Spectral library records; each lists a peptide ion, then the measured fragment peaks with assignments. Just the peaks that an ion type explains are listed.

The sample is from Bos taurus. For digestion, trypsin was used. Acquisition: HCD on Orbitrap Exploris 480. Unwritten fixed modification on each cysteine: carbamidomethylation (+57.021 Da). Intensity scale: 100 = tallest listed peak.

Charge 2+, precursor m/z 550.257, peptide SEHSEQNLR
#1 110.07: 100 [imm. H]
#2 158.09: 5 [y_1-NH3]
#3 175.12: 26 [y_1]
#4 189.09: 14 [a_2]
#5 217.08: 6 [b_2]
#6 336.13: 10 [b_3-H2O]
#7 354.14: 13 [b_3]
#8 433.22: 23 [y_7-H2O++]
#9 442.22: 45 [y_7++]
#10 530.30: 11 [y_4]
#11 541.26: 9 [precursor-H2O++]
#12 659.35: 20 [y_5]
#13 746.38: 79 [y_6]
#14 883.44: 20 [y_7]
Est. probability: 90%

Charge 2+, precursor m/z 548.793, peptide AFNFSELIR
#1 120.08: 100 [imm. F]
#2 158.09: 1 [y_1-NH3]
#3 175.12: 19 [y_1]
#4 191.12: 77 [a_2]
#5 217.08: 2 [SE internal]
#6 217.10: 5 [FS-H2O internal]
#7 219.11: 22 [b_2]
#8 227.18: 1 [LI internal]
#9 234.12: 13 [FN-CO internal]
#10 235.11: 2 [FS internal]
#11 243.13: 1 [EL internal]
#12 262.12: 13 [FN internal]
#13 271.18: 4 [y_2-NH3]
#14 288.20: 5 [y_2]
#15 330.17: 4 [SEL internal]
#16 333.16: 8 [b_3]
#17 384.26: 2 [y_3-NH3]
#18 401.29: 12 [y_3]
#19 477.23: 2 [FSEL internal]
#20 478.19: 2 [NFSE internal]
#21 512.32: 1 [y_4-H2O]
#22 530.33: 14 [y_4]
#23 599.35: 2 [y_5-H2O]
#24 617.36: 53 [y_5]
#25 746.42: 2 [y_6-H2O]
#26 747.41: 1 [y_6-NH3]
#27 764.43: 44 [y_6]
#28 860.46: 3 [y_7-H2O]
#29 861.45: 22 [y_7-NH3]
#30 878.47: 79 [y_7]
#31 1008.52: 4 [y_8-NH3]
#32 1025.54: 2 [y_8]
Est. probability: 99%

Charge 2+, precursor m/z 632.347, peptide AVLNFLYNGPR
#1 120.08: 93 [imm. F]
#2 136.08: 15 [imm. Y]
#3 143.12: 90 [a_2]
#4 171.11: 60 [b_2]
#5 175.12: 16 [y_1]
#6 200.14: 6 [LN-CO internal]
#7 228.13: 31 [LN internal]
#8 233.17: 4 [FL-CO internal]
#9 234.12: 8 [NF-CO internal]
#10 255.15: 6 [y_2-NH3]
#11 261.16: 4 [FL internal]
#12 262.12: 8 [NF internal]
#13 272.17: 7 [y_2]
#14 284.20: 13 [b_3]
#15 312.17: 5 [y_3-NH3]
#16 329.19: 10 [y_3]
#17 375.20: 15 [LNF internal]
#18 381.21: 4 [b_4-NH3]
#19 398.24: 4 [b_4]
#20 426.21: 7 [y_4-NH3]
#21 443.24: 17 [y_4]
#22 588.32: 4 [y_10-NH3++]
#23 589.27: 5 [y_5-NH3]
#24 606.30: 72 [y_5]
#25 702.36: 4 [y_6-NH3]
#26 719.38: 74 [y_6]
#27 866.45: 69 [y_7]
#28 963.47: 13 [y_8-NH3]
#29 980.50: 100 [y_8]
#30 1076.55: 12 [y_9-NH3]
#31 1093.58: 59 [y_9]
Est. probability: 99%

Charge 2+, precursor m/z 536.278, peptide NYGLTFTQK
#1 120.08: 36 [imm. F]
#2 129.10: 56 [y_1-H2O]
#3 130.09: 14 [y_1-NH3]
#4 136.08: 97 [imm. Y]
#5 147.11: 26 [y_1]
#6 250.12: 100 [a_2]
#7 257.16: 8 [y_2-H2O]
#8 258.14: 19 [y_2-NH3]
#9 261.09: 10 [b_2-NH3]
#10 272.16: 8 [GLT internal]
#11 275.17: 12 [y_2]
#12 278.11: 28 [b_2]
#13 335.13: 13 [b_3]
#14 376.22: 25 [y_3]
#15 523.29: 15 [y_4]
#16 624.34: 31 [y_5]
#17 737.42: 12 [y_6]
#18 794.44: 67 [y_7]
Est. probability: 99%